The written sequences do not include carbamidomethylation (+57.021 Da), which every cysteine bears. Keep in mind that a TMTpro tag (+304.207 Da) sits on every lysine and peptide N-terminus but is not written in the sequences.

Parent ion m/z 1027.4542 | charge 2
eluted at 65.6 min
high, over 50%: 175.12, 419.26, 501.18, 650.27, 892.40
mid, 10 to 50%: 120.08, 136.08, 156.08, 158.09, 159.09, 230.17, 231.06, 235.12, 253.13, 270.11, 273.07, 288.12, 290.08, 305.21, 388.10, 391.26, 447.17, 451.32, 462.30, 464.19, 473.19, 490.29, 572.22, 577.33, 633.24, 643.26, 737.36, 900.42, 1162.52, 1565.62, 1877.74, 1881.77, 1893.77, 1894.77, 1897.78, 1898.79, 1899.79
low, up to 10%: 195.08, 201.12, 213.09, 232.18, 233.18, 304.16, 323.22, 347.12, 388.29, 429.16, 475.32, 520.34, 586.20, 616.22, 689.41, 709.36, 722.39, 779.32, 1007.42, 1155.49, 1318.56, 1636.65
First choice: NASCYFDIEWCER
Conf.: very strong
Also possible: n/a
Modified residues: only the fixed ones; Calculated mass: 2052.8994 Da; Share of listed intensity explained: 51%; Bonds covered: 12 of 12; Residues the ladder does not order: none
Peak identities:
mz,ion
175.12,y1
304.16,y2
464.19,y3
650.27,y4
779.32,y5
892.40,y6
1007.42,y7
419.26,b1
490.29,b2
577.33,b3
737.36,b4
900.42,b5
1162.52,b7
158.09,y1-NH3
447.17,y3-NH3
633.24,y4-NH3
391.26,a1
462.30,a2
709.36,a4
290.08,internal-CE
347.12,internal-WC
586.20,internal-CYFD
120.08,imm F
136.08,imm Y
159.09,imm W
305.21,tag ion

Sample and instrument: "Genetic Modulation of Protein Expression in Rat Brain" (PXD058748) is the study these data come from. Sample: Rattus norvegicus. Recorded for this sample: material: whole brain. Proteins were digested with trypsin. Acquired on Orbitrap Fusion with HCD.